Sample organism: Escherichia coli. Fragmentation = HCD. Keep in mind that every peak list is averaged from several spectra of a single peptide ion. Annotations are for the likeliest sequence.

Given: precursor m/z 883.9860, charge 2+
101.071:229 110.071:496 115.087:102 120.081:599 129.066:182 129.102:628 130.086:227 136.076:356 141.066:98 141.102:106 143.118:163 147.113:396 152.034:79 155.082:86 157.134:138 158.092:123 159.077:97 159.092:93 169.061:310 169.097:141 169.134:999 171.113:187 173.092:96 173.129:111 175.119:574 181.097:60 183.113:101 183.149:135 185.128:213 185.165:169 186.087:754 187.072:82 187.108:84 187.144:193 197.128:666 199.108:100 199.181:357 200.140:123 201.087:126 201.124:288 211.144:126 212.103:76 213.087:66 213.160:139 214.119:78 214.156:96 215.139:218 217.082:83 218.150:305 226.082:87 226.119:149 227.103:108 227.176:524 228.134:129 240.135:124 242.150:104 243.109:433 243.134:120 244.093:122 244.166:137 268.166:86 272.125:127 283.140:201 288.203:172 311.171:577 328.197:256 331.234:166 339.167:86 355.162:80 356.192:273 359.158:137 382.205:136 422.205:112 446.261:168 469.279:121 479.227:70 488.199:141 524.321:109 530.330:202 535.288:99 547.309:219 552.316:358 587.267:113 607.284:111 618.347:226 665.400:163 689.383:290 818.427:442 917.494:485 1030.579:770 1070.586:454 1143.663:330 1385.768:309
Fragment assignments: y_1 (147.11), y_2 (218.15), y_3 (331.23), y_4 (446.26), y_5 (547.31), y_6 (618.35), y_7 (689.38), y_8 (818.43), y_9 (917.49), y_10 (1030.58), y_11 (1143.66), y_13 (1385.77), b_2 (186.09), b_3 (283.14), b_4 (382.21), y_1-H2O (129.10), y_1-NH3 (130.09), y_2-H2O (200.14), y_2-NH3 (201.12), b_2-NH3 (169.06), b_5-NH3 (479.23), b_6-NH3 (607.28), a_2 (158.09), internal EAA (272.13), internal PVN (311.17), internal NQI (356.19), internal AATD (359.16), internal NQIL (469.28), internal PVNQI (552.32), internal PVNQIL (665.40), Q immonium (101.07)
Shortlist:
1) GQPVNQILVEAATDIAK [firm]
Formula: C77H131N21O26
Share of listed intensity explained: 43%
Order not fixed by the main ion series: G1-Q2, N5-Q6